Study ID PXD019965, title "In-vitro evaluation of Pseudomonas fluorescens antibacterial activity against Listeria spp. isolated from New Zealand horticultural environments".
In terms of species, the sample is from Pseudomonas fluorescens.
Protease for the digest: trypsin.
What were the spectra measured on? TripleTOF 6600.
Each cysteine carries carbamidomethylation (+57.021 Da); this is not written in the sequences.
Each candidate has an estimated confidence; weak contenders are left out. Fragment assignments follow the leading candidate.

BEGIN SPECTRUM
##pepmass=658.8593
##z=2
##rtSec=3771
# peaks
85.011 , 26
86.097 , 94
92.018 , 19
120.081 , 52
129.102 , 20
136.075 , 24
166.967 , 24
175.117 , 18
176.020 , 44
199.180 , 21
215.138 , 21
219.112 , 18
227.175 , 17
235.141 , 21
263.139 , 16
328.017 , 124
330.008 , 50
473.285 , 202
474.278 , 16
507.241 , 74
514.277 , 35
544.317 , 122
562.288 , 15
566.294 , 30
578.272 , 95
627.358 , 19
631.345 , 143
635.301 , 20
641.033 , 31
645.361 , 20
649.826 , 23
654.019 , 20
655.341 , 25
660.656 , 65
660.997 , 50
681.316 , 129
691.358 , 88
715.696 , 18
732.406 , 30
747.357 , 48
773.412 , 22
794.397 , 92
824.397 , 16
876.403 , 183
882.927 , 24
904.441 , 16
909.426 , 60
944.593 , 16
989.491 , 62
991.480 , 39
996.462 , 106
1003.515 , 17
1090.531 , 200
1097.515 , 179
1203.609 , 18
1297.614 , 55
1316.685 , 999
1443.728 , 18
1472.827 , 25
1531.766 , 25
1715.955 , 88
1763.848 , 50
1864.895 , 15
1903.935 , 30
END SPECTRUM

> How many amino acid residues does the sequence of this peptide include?
12 residues long.

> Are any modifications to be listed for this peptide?
Nope.

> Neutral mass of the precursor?
Computed: 1315.704 Da. Method: (m/z − 1.00728) × 2.

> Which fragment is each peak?
175.117 → y1
747.357 → y7
876.403 → y8
989.491 → y9
1090.531 → y10
1203.609 → y11
227.175 → b2
199.180 → a2
86.097 → immonium L/I

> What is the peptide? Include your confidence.
ILTIEDDAVTAR (confidence 0.99)